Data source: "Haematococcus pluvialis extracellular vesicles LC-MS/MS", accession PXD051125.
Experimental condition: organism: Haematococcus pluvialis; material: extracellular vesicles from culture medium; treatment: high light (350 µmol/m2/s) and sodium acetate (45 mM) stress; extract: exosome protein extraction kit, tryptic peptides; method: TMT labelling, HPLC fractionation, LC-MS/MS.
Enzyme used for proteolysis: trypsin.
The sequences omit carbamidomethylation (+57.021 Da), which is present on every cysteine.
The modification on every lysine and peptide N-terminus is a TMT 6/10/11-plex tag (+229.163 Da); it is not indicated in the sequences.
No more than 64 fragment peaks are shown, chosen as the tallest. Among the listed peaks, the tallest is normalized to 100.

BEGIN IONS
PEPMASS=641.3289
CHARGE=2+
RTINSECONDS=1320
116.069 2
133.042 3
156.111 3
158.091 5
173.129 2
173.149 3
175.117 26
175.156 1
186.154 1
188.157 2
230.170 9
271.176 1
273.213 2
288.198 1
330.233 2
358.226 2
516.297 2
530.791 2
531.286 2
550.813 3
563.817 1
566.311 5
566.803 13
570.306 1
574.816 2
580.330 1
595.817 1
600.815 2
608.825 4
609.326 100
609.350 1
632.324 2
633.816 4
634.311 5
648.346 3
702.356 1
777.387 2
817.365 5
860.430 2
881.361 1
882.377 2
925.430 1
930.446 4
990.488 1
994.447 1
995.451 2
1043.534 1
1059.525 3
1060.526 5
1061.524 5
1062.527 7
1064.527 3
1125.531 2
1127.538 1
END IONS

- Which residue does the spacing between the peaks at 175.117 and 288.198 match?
  The two peaks differ by 113.081; this matches leucine or isoleucine (L/I), residue mass 113.084.

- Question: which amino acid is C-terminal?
  R (arginine).

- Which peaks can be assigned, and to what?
  175.117 → y1 +R
288.198 → y2 +I
648.346 → y5 +CSL
777.387 → y6 +E
358.226 → b1 +Q
881.361 → b5
994.447 → b6 +L
158.091 → y1-NH3
271.176 → y2-NH3
570.306 → b3-CH4SO
817.365 → b5-CH4SO
930.446 → b6-CH4SO
1043.534 → b7-CH4SO
330.233 → a1
609.326 → prec-CH4SO^2+
632.324 → prec-H2O^2+
133.042 → C(cam) immonium
230.170 → intact tag
995.451 → b6 isotope

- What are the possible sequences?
  QM[Oxidation]ECSLIR (confidence 0.99)